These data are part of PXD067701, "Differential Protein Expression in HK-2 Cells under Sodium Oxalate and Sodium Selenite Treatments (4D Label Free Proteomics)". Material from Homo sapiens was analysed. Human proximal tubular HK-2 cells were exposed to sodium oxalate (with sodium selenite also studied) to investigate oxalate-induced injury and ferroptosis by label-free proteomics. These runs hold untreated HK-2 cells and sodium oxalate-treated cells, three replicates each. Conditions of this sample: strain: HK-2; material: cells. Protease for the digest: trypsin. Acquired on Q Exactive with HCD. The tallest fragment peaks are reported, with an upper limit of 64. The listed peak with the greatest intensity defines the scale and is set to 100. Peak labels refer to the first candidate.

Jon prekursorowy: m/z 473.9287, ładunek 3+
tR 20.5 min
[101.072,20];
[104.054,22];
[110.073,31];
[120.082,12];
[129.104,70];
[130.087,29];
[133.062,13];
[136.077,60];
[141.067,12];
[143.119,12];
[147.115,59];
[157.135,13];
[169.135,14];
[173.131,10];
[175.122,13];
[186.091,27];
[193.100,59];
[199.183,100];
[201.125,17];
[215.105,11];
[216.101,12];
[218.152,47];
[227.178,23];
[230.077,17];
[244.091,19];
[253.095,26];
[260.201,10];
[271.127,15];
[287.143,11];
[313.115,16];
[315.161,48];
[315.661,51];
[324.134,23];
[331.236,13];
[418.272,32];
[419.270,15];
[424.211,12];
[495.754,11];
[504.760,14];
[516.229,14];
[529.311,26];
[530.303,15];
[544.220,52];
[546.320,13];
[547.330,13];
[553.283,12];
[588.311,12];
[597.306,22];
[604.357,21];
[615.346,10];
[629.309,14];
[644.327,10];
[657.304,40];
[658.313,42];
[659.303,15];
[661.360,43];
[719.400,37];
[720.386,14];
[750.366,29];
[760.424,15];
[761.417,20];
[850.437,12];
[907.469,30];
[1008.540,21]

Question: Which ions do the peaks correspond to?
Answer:
imm. M	104.054
y1-H2O	129.104
y1-NH3	130.087
y1	147.115
a2	199.183
b2	227.178
y2	260.201
y9-H2O++	495.754
y9++	504.760
y11++	597.306
y6	719.400
y7	850.437
y8	907.469

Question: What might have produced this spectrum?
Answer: LIANTGMDTDKIK [99%]

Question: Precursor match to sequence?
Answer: The m/z should be 473.9219 in theory, so the error is +14.3 ppm.

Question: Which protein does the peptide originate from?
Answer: T-complex protein 1 subunit beta (CCT2, P78371), residues 238 to 250.

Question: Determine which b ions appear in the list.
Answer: b2.

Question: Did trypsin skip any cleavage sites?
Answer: No cut occurred after K11, so the count is 1.